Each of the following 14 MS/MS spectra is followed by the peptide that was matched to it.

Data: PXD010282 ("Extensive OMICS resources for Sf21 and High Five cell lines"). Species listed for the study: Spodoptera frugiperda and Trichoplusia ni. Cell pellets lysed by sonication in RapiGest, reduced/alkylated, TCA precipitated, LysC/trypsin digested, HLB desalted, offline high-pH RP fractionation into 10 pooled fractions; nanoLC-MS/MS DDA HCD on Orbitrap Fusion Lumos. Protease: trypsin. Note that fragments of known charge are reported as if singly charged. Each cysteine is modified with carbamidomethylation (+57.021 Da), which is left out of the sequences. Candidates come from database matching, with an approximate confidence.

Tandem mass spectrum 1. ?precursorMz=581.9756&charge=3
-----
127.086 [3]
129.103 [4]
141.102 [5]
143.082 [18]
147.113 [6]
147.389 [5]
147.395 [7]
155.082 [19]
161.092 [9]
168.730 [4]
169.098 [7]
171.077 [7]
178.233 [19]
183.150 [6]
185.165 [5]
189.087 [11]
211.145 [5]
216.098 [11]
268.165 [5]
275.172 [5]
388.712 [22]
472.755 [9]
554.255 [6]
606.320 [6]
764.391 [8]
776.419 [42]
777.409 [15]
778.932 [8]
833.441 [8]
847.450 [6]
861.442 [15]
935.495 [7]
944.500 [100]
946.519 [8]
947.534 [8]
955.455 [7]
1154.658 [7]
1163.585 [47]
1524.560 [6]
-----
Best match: STSSGLGPLPAPTTSDKK - 90%
Ion assignments: 127.086 int GP-CO; 129.103 y1-H2O; 141.102 int PA-CO; 147.113 y1; 155.082 int GP; 161.092 a2; 169.098 int PA; 171.077 b2-H2O; 183.150 int PL-CO; 189.087 b2; 211.145 int PL; 268.165 int LGP; 388.712 y7^2; 472.755 y9^2; 776.419 y7; 847.450 y8; 944.500 y9

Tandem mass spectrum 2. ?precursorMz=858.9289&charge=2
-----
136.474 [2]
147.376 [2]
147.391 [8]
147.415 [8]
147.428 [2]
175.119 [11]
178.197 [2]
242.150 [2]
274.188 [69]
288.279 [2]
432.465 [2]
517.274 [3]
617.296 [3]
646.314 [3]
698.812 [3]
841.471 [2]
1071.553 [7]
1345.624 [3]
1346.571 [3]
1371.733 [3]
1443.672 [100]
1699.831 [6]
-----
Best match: IGAIEQSTRDEQDVR - 90%
Ion assignments: 175.119 y1; 242.150 b3; 274.188 y2; 517.274 y4; 617.296 y10^2; 646.314 y5; 1071.553 b10; 1443.672 b13

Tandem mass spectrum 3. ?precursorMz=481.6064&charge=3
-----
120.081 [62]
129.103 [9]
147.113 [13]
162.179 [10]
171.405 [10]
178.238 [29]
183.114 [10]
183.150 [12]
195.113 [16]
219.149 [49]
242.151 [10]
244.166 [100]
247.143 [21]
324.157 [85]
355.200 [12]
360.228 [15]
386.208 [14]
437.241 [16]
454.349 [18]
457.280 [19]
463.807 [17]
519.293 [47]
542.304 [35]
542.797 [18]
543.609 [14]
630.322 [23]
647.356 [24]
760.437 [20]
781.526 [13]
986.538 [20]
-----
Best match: VFLPPELQFQPK - 99%
Ion assignments: 120.081 imm(F); 129.103 y1-H2O; 147.113 y1; 195.113 int PP; 219.149 a2; 242.151 int LQ; 244.166 y2; 247.143 b2; 324.157 int PPE; 355.200 y3-NH3; 360.228 b3; 437.241 int LPPE; 457.280 b4; 519.293 y4; 542.304 y9^2; 630.322 y5-NH3; 647.356 y5; 760.437 y6; 986.538 y8

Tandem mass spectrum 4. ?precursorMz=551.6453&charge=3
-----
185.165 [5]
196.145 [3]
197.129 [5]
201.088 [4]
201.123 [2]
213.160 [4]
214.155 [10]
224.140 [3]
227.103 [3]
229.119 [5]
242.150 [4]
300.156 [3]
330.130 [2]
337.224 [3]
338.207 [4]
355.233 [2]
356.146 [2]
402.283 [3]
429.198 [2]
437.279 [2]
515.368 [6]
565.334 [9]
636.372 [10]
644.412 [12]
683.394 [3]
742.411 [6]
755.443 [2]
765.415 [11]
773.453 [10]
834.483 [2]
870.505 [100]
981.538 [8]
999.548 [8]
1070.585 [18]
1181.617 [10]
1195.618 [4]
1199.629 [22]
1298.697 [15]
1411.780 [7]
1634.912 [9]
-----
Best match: QIIVEAEPEEIVRK - 99%
Ion assignments: 185.165 int IV-CO; 201.088 int EA; 201.123 int VE-CO; 213.160 int IV; 214.155 a2; 224.140 b2-H2O; 227.103 int EP; 229.119 int VE; 242.150 b2; 300.156 int VEA; 330.130 int EAE; 337.224 b3-H2O; 338.207 b3-NH3; 355.233 b3; 356.146 int EPE; 402.283 y3; 429.198 int VEAE; 437.279 b4-NH3; 515.368 y4; 565.334 b5-H2O; 636.372 b6-H2O; 644.412 y5; 755.443 y6-H2O; 765.415 b7-H2O; 773.453 y6; 870.505 y7; 981.538 y8-H2O; 999.548 y8; 1070.585 y9; 1181.617 y10-H2O; 1199.629 y10; 1298.697 y11; 1411.780 y12

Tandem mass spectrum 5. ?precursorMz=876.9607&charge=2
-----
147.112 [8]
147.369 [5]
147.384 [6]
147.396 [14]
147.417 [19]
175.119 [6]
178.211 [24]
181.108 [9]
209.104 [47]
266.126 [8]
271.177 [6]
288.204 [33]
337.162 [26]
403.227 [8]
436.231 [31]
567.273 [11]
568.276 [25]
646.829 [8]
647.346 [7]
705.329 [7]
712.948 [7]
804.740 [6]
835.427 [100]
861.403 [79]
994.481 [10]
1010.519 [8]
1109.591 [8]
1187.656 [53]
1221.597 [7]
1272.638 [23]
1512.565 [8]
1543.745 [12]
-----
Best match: HAGAVMPTVELNALAMK - 90%
Ion assignments: 147.112 y1; 181.108 a2; 209.104 b2; 266.126 b3; 337.162 b4; 436.231 b5; 567.273 b6

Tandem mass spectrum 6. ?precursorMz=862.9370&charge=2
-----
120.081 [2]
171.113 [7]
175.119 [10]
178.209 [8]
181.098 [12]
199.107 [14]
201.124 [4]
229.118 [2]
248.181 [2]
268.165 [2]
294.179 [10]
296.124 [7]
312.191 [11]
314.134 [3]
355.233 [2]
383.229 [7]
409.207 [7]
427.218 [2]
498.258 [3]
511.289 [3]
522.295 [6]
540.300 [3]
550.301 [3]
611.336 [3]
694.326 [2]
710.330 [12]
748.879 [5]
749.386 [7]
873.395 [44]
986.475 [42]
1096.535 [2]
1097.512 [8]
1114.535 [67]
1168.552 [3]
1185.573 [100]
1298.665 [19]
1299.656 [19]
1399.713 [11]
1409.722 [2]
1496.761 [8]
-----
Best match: IDPTLAQLYCFVER - 99%
Ion assignments: 120.081 imm(F); 171.113 int PT-CO; 175.119 y1; 181.098 int PT-H2O; 199.107 int PT; 201.124 a2; 229.118 b2; 294.179 int PTL-H2O; 296.124 int DPT-H2O; 312.191 int PTL; 314.134 int DPT; 383.229 int PTLA; 409.207 b4-H2O; 427.218 b4; 511.289 int PTLAQ; 522.295 b5-H2O; 540.300 b5; 550.301 y4; 611.336 b6; 710.330 y5; 748.879 y12^2; 749.386 y12^2 M+1; 873.395 y6; 986.475 y7; 1096.535 y8-H2O; 1097.512 y8-NH3; 1114.535 y8; 1168.552 y9-NH3; 1185.573 y9; 1298.665 y10; 1399.713 y11; 1496.761 y12

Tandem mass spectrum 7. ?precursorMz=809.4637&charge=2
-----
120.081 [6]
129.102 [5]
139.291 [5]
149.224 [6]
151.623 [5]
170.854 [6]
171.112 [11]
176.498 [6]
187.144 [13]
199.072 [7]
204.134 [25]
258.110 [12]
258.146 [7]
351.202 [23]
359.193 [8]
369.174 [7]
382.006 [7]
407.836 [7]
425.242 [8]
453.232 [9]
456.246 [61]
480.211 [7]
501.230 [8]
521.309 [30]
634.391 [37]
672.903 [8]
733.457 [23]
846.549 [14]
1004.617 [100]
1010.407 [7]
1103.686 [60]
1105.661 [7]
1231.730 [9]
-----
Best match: IGSEQVGTIVIGLFGK - 99%
Ion assignments: 120.081 imm(F); 129.102 y1-H2O; 171.112 b2; 204.134 y2; 258.110 int EQ; 258.146 b3; 351.202 y3; 369.174 b4-H2O; 521.309 y5; 634.391 y6; 733.457 y7; 846.549 y8; 1004.617 y10; 1103.686 y11; 1231.730 y12

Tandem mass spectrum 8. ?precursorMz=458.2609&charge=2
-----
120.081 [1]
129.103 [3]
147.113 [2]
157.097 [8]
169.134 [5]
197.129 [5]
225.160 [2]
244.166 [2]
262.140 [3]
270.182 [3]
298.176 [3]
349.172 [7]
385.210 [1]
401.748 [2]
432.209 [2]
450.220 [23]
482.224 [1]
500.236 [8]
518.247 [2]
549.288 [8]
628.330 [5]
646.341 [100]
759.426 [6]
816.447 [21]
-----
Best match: VGLPVTSDK - 99%
Ion assignments: 129.103 a2; 147.113 y1; 157.097 b2; 169.134 int PV-CO; 197.129 int PV; 262.140 y2; 270.182 b3; 298.176 int PVT; 349.172 y3; 385.210 int PVTS; 432.209 y4-H2O; 450.220 y4; 500.236 int PVTSD; 549.288 y5; 628.330 y6-H2O; 646.341 y6; 759.426 y7; 816.447 y8

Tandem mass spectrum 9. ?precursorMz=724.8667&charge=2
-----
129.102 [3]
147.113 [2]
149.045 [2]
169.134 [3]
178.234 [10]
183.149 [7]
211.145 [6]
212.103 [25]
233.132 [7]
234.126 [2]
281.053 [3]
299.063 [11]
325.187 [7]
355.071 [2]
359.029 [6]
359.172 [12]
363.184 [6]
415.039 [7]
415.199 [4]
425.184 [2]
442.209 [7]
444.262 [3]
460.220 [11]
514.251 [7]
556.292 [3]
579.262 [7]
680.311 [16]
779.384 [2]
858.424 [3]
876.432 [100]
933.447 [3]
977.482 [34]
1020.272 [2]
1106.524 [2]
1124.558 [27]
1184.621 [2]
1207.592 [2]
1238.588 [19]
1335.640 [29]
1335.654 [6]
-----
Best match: IPNFTPVTTDSEK - 99%
Ion assignments: 129.102 y1-H2O; 147.113 y1; 183.149 a2; 211.145 b2; 212.103 int PN; 325.187 b3; 359.172 int PNF; 363.184 y3; 460.220 int PNFT; 514.251 int PVTTD; 579.262 y5; 680.311 y6; 779.384 y7; 858.424 y8-H2O; 876.432 y8; 977.482 y9; 1106.524 y10-H2O; 1124.558 y10; 1238.588 y11; 1335.640 y12

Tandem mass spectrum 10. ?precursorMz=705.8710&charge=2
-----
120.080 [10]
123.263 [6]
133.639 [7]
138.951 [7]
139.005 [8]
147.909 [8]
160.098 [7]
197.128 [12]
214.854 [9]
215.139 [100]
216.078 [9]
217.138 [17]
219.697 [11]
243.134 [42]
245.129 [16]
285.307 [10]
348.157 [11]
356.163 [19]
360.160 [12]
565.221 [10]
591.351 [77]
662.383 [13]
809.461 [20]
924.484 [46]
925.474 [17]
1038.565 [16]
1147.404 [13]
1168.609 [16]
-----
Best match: EIMLDFAPFLSK - 90%
Ion assignments: 120.080 imm(F); 215.139 a2; 243.134 b2; 245.129 int PF; 356.163 b3-H2O; 360.160 int MLD; 591.351 y5; 662.383 y6; 809.461 y7; 924.484 y8; 1168.609 y10

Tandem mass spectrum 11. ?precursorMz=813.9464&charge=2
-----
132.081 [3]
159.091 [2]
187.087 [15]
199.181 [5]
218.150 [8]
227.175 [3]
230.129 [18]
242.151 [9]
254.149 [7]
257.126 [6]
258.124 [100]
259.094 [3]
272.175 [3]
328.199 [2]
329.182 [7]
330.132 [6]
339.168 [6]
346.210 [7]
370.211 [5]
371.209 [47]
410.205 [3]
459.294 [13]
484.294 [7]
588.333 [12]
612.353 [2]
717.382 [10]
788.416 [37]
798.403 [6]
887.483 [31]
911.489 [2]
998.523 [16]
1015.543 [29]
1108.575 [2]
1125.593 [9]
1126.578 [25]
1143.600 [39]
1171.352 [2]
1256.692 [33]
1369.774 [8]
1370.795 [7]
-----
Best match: AWLLQQVAEELQAK - 99%
Ion assignments: 159.091 imm(W); 199.181 int LL-CO; 218.150 y2; 227.175 int LL; 230.129 a2; 242.151 int LQ; 257.126 int QQ; 258.124 b2; 259.094 int EE; 328.199 y3-H2O; 329.182 y3-NH3; 330.132 int AEE; 346.210 y3; 370.211 int LQQ; 371.209 b3; 459.294 y4; 484.294 b4; 588.333 y5; 612.353 b5; 717.382 y6; 788.416 y7; 887.483 y8; 998.523 y9-NH3; 1015.543 y9; 1125.593 y10-H2O; 1126.578 y10-NH3; 1143.600 y10; 1256.692 y11; 1369.774 y12

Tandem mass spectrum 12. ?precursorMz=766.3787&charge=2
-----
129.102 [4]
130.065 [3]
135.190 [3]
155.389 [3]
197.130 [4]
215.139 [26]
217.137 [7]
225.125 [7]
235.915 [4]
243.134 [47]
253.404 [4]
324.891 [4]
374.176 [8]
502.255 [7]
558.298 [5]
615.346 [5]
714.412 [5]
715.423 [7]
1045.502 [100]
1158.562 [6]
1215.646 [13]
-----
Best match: ELMLPENFFTYK - 90%
Ion assignments: 129.102 y1-H2O; 215.139 a2; 225.125 b2-H2O; 243.134 b2; 374.176 b3; 558.298 y4; 1045.502 y8; 1158.562 y9

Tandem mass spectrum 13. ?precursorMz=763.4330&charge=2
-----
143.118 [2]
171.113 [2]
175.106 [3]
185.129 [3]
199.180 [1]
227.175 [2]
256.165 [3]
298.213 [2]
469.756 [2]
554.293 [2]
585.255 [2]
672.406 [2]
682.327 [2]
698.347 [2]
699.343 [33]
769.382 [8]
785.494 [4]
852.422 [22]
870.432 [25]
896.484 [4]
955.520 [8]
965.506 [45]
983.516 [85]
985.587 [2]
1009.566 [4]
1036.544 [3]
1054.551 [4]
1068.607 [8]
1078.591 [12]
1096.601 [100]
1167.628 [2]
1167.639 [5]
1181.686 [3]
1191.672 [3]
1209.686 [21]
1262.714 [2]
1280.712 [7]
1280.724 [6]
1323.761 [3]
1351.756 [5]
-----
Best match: SPREDIATLLLAAVG - 99%
Ion assignments: 143.118 int AV-CO; 171.113 int AV; 175.106 y2; 185.129 int IA; 199.180 int LL-CO; 227.175 int LL; 256.165 int LAA; 298.213 int LLA; 698.347 b6; 769.382 b7; 852.422 b8-H2O; 870.432 b8; 955.520 a9; 965.506 b9-H2O; 983.516 b9; 1068.607 a10; 1078.591 b10-H2O; 1096.601 b10; 1181.686 a11; 1191.672 b11-H2O; 1209.686 b11; 1262.714 b12-H2O; 1280.724 b12; 1323.761 y13-H2O; 1351.756 b13

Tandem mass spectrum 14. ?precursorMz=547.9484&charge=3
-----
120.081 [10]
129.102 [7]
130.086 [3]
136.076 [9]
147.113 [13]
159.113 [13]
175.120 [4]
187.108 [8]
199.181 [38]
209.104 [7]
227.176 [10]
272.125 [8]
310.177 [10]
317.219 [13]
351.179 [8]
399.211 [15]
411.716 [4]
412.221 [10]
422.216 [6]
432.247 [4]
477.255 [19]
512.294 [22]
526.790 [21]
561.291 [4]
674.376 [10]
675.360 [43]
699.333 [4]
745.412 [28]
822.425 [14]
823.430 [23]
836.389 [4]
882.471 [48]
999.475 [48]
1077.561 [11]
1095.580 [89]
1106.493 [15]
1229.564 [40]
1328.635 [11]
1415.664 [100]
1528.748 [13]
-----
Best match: LLSVTEPFRCEYK - 99%
Ion assignments: 120.081 imm(F); 129.102 y1-H2O; 130.086 y1-NH3; 136.076 imm(Y); 147.113 y1; 159.113 int SV-CO; 187.108 int SV; 199.181 a2; 227.176 b2; 310.177 y2; 699.333 y11-H2O^2; 999.475 y7; 1229.564 y9; 1328.635 y10; 1415.664 y11; 1528.748 y12